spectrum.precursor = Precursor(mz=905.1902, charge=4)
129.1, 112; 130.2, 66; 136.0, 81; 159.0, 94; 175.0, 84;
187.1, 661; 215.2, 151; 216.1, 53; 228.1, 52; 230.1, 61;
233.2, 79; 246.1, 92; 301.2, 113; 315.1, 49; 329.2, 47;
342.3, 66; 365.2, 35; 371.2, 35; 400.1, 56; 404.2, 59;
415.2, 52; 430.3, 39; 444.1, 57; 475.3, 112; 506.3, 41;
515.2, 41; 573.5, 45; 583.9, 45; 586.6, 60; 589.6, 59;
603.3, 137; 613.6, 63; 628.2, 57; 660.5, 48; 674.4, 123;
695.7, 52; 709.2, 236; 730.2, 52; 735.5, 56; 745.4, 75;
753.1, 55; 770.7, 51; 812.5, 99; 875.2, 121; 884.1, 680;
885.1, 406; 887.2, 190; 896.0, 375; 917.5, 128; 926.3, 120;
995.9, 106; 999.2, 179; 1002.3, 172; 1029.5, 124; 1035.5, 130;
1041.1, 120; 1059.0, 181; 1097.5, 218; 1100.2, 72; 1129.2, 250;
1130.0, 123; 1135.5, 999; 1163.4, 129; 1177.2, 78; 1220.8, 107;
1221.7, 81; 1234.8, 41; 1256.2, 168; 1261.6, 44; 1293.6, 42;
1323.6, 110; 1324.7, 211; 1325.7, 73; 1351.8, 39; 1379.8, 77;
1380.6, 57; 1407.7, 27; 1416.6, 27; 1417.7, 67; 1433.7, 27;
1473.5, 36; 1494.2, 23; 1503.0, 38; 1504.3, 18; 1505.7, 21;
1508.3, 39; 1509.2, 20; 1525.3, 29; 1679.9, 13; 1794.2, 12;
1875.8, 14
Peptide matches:
#1 TLNDAVEVKHADNTLTFGPRDGYADGWAQAGTAR (99%)
PTMs: none
Bonds covered: 19 of 33
Observed mass: 3616.732 Da
Stretches of unproven order: T1-L2, N3-D4, E7-K9, T14-L15, T16-F17, G18-D21, G22-D25, G26-W27, G31-T32
Fragment ions:
ion	m/z
imm(Y)	136.0
imm(W)	159.0
y1	175.0
a2	187.1
b2	215.2
y2-18	228.1
y2	246.1
a3	301.2
y4	404.2
b4	444.1
y5	475.3
b5	515.2
y17^3	583.9
y6	603.3
y7	674.4
y17^2	875.2
y9	917.5
y26^3 or b17-18^2	926.3
y19^2	999.2
y28^3	1002.3
y29-18^3 or y29-17^3	1029.5
y29^3	1035.5
y30^3	1059.0
y32^3	1135.5
y22^2	1163.4
y23^2	1220.8
y24^2	1256.2
y13	1323.6
y25^2	1324.7
b13	1407.7
y28^2	1503.0
b28^2	1508.3

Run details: Digestion: trypsin. Fragmentation by HCD; spectra measured on Orbitrap Fusion. The fragment scans are low resolution (about ±0.5 m/z).